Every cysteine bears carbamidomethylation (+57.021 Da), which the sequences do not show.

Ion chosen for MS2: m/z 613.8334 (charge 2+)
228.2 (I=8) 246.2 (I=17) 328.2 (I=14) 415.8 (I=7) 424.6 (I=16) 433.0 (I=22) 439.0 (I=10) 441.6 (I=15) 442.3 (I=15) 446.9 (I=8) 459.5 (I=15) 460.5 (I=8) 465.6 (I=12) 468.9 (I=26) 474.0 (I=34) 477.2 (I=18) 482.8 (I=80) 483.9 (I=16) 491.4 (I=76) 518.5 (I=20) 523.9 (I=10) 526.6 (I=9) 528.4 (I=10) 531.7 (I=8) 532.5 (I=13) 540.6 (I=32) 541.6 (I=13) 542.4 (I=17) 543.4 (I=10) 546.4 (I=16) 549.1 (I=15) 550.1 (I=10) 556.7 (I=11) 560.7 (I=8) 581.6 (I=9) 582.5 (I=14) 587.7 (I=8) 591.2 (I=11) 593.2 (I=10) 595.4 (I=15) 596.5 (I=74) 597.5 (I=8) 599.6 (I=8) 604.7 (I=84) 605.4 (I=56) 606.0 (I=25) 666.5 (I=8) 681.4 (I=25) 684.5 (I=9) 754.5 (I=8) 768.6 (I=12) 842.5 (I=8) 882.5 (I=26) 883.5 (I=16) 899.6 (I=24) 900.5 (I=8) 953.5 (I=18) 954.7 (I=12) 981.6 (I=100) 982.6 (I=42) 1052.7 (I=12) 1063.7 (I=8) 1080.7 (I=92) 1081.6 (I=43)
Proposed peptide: GNRGPQASNVVK (confident, 99%)
PTMs: none
Elemental formula: C50H87N19O17
Monoisotopic mass: 1225.6527 Da
Intensity explained: 48%
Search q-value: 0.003
From protein: Cold shock protein CspD (cspD, P51777)
Protein's organism: Bacillus subtilis
Precursor neutral mass: 1225.652 Da
Cleavage: one end was not made by the enzyme
Residues whose order the peaks leave open: G1-R3, P5-A7
Peak identities: 981.6 (b10) | 1080.7 (b11) | 604.7 (precursor-H2O^2) | 491.4 (b10^2) | 1081.6 (b11 M+1) | 982.6 (b10 M+1) | 882.5 (b9) | 681.4 (b7) | 899.6 (y9) | 953.5 (a10) | 246.2 (y2) | 883.5 (b9 M+1) | 546.4 (y5) | 459.5 (y4) | 328.2 (b3) | 1052.7 (a11) | 768.6 (b8) | 528.4 (y5-H2O or y10^2) | 842.5 (y8) | 900.5 (y9 M+1) | 599.6 (y6-H2O) | 1063.7 (b11-NH3) | 228.2 (y2-H2O)

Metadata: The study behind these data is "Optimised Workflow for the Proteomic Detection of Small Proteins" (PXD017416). Sample organism: Bacillus subtilis subsp. subtilis str. 168. The sample: strain: 168 trp+; material: cells (intracellular proteins); extract: Lys-C digest; method: LTQ Orbitrap Elite, CID. These are CID spectra. The fragment scans are low resolution (about ±0.5 m/z).